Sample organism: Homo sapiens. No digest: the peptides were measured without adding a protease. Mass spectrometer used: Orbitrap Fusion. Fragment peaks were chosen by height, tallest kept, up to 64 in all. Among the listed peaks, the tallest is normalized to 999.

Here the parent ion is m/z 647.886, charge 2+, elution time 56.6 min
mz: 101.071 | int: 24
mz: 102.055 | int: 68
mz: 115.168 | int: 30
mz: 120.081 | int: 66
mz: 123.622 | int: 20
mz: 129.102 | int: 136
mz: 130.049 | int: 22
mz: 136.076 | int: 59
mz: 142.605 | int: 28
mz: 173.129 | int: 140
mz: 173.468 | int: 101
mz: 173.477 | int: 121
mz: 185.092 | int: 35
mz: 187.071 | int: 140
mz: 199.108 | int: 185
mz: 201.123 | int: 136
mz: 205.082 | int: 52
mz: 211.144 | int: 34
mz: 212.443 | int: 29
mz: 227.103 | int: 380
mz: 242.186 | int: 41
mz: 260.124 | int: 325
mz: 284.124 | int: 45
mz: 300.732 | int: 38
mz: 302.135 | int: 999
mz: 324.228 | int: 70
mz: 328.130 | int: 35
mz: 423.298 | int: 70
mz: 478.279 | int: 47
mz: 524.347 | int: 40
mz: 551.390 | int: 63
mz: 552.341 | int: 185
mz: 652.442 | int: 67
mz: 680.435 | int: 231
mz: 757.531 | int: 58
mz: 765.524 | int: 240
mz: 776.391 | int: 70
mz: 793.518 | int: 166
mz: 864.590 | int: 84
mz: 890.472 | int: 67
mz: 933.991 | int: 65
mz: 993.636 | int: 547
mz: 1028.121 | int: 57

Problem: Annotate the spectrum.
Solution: y2 +EG at 205.082 | y3 +P at 302.135 | b2 +TV at 201.123 | b6 at 652.442 | b7 +L at 765.524 | b8 +V at 864.590 | b9 +E at 993.636 | y2-H2O at 187.071 | y3-H2O at 284.124 | a2 at 173.129 | int. EP-CO at 199.108 | int. PL at 211.144 | int. EP at 227.103 | int. IK at 242.186 | int. PLL at 324.228 | int. PLLV at 423.298 | int. PLLVE at 552.341 | E immonium at 102.055

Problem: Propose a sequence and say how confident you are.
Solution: TVIKPLLVEPEG
Match confidence: 99%
Close rivals: -

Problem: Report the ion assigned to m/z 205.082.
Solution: The peak at m/z 205.082 is assigned to y2, which represents the last 2 residues (EG), charge 1+.

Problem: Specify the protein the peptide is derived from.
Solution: Alpha-2-macroglobulin (A2M, P01023), residues 898 to 909.